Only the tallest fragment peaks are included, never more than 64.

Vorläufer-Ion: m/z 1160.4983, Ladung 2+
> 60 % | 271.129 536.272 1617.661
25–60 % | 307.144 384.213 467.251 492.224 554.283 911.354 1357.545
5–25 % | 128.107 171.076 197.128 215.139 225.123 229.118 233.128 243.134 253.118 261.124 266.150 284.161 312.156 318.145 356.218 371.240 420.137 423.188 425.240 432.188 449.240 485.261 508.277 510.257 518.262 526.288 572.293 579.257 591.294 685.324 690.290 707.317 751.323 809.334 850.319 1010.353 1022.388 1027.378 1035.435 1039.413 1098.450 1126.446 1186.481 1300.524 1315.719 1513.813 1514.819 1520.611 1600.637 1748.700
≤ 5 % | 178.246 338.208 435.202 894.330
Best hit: (ac)-LDLTSMPYGNFQC(cam)C(cam)VGQC(cam)K
Conf.: 85%
Mods: acetylation on the N-terminus, carbamidomethylation on C13, carbamidomethylation on C14 and carbamidomethylation on C18 | Intensity explained: 77% | Bonds covered: 16 of 18 | Organism: Prevotella intermedia | Stretches of unproven order: L1-D2, C18-K19
Marked peaks: a1 at 128.107, LT-H2O internal at 197.128, LT internal at 215.139, DL internal at 229.118, PY-CO internal at 233.128, a2 at 243.134, b2-H2O at 253.118, PY internal at 261.124, b2 at 271.129, y2 at 307.144, PYG internal at 318.145, a3 at 356.218, b3 at 384.213, C(cam)C(cam)V internal at 420.137, PYGN internal at 432.188, y3 at 435.202, b4-H2O at 467.251, b4 at 485.261, y4 at 492.224, b5-H2O at 554.283, b5 at 572.293, PYGNF internal at 579.257, y5 at 591.294, b6-H2O at 685.324, PYGNFQ internal at 707.317, y6 at 751.323, y13++ at 809.334, y7-NH3 at 894.330, y7 at 911.354, y8-NH3 at 1022.388, y8 at 1039.413, y9 at 1186.481, y10 at 1300.524, y11 at 1357.545, y12 at 1520.611, y13-NH3 at 1600.637, y13 at 1617.661, y14 at 1748.700

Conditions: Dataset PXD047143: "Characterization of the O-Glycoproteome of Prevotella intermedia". The sample was prepared from Prevotella intermedia ATCC 25611 = DSM 20706. The sample: strain: ATCC 25611. Digestion: trypsin. Measured on Orbitrap Fusion Lumos.